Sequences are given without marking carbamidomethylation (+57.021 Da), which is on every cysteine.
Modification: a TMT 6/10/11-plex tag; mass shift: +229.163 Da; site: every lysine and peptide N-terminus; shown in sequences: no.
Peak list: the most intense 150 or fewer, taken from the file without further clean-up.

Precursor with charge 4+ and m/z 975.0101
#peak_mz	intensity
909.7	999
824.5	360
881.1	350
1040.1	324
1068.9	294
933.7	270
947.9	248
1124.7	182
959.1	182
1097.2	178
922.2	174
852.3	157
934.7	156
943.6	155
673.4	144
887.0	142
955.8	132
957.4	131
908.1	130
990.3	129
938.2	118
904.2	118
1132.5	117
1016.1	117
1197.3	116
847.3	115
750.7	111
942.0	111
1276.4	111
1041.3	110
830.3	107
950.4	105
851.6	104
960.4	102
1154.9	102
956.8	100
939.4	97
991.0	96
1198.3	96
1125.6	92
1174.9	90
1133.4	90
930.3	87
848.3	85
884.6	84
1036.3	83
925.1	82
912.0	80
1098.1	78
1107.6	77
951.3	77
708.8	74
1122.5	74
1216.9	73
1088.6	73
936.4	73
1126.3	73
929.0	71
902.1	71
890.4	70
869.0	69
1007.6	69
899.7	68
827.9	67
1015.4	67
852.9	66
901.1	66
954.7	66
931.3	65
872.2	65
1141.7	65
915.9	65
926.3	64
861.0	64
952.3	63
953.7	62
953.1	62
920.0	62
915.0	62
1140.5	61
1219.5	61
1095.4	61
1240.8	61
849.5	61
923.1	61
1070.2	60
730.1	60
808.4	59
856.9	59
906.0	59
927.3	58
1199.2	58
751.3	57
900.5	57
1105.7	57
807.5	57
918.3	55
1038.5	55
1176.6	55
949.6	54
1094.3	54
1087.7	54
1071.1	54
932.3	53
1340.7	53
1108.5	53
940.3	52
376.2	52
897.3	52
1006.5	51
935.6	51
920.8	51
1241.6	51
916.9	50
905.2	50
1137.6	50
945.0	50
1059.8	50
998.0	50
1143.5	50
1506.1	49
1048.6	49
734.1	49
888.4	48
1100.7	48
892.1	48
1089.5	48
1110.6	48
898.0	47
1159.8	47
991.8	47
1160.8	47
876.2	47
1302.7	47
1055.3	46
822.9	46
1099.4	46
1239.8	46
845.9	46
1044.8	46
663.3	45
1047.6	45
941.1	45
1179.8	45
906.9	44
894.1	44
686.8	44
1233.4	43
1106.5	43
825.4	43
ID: FQSAAIGALQEASEAYLVGLFEDTNLCAIHAK at M+1
Match probability: 80%
Neutral mass: 3896.011 Da (M+1 peak)
Explained peaks:
  376.2 y1 +K
  824.5 y12^2
  881.1 y13^2 +L
  909.7 y14^2 +G
  959.1 y15^2 +V
  1097.2 y17^2 +YL
  1132.5 y18^2 +A
  1197.3 y19^2 +E
  1276.4 y21^2 +AS
  663.3 b4
  847.3 b6 +AI
  1088.6 b9 +GAL
  991.0 b17^2
  1040.1 b18^2 +V
  1068.9 b19^2 +G
  957.4 b8-H2O
  925.1 b16-H2O^2
  1089.5 b9 iso1

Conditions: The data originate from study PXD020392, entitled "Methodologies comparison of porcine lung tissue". Taxonomy: Sus scrofa domesticus. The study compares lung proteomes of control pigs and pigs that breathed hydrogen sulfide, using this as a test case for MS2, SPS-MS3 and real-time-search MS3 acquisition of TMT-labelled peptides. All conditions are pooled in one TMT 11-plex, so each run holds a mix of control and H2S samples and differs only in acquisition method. Sample details: material: lung tissue; tmt mix: control and hydrogen sulfide inhalation lung samples; fraction: fraction 4. Digested with trypsin. Measured on Orbitrap Fusion Lumos (CID). The fragment scans are low resolution (about ±0.5 m/z).